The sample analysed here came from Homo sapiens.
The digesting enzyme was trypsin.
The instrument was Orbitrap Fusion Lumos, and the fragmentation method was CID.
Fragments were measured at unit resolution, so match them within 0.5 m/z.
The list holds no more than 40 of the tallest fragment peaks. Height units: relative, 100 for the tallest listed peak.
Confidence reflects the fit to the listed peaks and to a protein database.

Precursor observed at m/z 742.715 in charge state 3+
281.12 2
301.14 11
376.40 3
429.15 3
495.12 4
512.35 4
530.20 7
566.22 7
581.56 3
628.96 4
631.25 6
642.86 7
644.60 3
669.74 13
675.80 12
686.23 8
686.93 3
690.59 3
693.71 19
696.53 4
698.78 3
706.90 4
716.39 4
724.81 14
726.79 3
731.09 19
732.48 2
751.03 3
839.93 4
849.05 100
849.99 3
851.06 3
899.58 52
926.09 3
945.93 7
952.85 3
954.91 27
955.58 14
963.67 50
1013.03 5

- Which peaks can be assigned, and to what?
  m/z 376.40: y1 +K[TMT6plex]
m/z 955.58: y6
m/z 686.23: y10^2+
m/z 751.03: y11^2+ +E
m/z 849.05: y13^2+ +PV
m/z 899.58: y14^2+ +T
m/z 963.67: y15^2+ +Q
m/z 1013.03: y16^2+ +V
m/z 675.80: y16^3+
m/z 301.14: b3 +NSV
m/z 429.15: b4 +Q
m/z 530.20: b5 +T
m/z 926.09: b17^2+
m/z 669.74: y16-H2O^3+
m/z 954.91: y15-H2O^2+ or y15-NH3^2+

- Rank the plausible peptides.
  #1 NSVQTPVENSTNSQHQVK[TMT6plex] (99%)